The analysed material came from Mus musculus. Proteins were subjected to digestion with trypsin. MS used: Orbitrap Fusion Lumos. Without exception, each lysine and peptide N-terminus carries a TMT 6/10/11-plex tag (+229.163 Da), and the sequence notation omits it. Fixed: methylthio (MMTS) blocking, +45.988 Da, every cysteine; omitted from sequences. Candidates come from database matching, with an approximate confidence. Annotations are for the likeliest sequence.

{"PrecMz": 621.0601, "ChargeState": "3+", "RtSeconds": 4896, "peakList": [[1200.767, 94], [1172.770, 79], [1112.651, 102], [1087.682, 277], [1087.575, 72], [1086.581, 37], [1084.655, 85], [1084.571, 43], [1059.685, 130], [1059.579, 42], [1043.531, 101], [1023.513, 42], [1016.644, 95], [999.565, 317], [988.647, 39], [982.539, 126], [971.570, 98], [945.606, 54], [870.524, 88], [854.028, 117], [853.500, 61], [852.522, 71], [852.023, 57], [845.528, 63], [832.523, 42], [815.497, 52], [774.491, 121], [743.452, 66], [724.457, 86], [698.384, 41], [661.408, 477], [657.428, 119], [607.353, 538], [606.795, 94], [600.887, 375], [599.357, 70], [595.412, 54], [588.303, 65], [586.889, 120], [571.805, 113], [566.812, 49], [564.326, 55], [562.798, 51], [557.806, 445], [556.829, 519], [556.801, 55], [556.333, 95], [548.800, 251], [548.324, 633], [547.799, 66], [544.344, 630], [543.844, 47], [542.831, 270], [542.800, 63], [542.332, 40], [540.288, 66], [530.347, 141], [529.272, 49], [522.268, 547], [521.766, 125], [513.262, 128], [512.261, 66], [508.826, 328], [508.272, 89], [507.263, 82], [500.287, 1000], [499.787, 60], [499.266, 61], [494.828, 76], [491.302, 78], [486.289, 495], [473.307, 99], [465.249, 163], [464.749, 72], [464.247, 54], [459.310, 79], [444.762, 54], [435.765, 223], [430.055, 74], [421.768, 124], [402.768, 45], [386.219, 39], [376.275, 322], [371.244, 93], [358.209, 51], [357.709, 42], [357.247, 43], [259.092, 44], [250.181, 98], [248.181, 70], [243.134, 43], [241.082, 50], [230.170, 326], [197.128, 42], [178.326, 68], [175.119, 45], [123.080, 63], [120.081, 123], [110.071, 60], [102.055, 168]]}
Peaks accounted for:
376.275 → y1 +K
491.302 → y2 +D
548.324 → y3 +G
661.408 → y4 +L
774.491 → y5 +I
845.528 → y6 +A
250.181 → b2++ +LR
832.523 → b5 +YGL
945.606 → b6 +L
473.307 → b6++
1016.644 → b7 +A
508.826 → b7++
1087.682 → b8 +A
544.344 → b8++
1200.767 → b9 +I
600.887 → b9++
657.428 → b10++ +L
743.452 → b12++ +GD
815.497 → b5-NH3
988.647 → a7
1059.685 → a8
1172.770 → a9
230.170 → cleaved tag
Top hit: LRYGLLAAILGDK [0.99]
Formula: C81[13C]8H151N19[15N]2O21; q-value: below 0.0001; Organism: Mus musculus; Precursor neutral mass: 1860.158 Da